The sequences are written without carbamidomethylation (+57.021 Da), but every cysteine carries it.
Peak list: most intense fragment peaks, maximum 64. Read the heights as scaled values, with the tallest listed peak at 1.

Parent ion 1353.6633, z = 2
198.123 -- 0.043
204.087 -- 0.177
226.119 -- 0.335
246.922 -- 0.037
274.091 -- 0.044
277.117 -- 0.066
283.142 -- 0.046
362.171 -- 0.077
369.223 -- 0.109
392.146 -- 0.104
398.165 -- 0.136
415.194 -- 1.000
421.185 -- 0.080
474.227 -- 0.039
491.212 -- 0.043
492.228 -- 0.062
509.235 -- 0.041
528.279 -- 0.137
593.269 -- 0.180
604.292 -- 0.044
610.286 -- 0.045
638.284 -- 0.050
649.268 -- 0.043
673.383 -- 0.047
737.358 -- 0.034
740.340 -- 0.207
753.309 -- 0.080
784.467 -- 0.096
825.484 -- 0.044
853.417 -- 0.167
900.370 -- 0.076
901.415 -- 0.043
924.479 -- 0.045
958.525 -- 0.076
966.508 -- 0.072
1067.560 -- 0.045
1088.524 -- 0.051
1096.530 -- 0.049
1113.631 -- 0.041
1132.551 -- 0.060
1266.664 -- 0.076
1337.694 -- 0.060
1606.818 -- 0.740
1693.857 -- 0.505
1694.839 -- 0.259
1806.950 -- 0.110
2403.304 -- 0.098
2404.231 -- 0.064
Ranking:
  FDVFEDFISPATAAQTLLFTACNK - confident, 99%
Modified residues: only the fixed ones | Elemental formula: C124H184N28O38S | Calculated monoisotopic mass: 2705.3047 Da | Matched intensity: 47% | Cleavages seen: 16 of 23 | Protein's organism: Danio rerio
Marked peaks: 421.185 = y3; 492.228 = y4; 593.269 = y5; 740.340 = y6; 853.417 = y7; 966.508 = y8; 1067.560 = y9; 1266.664 = y11; 1337.694 = y12; 1606.818 = y15; 1693.857 = y16; 1806.950 = y17; 362.171 = b3; 509.235 = b4; 638.284 = b5; 753.309 = b6; 900.370 = b7; 610.286 = a5; 277.117 = int FE; 392.146 = int FED; 491.212 = int DVFE

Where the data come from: Taxon: Danio rerio. Sample details: material: regenerating mandible tissue. The protease here was trypsin. Tandem mass spectra were obtained on Q Exactive HF. Charge deconvolution was applied to those fragments whose charge was readable.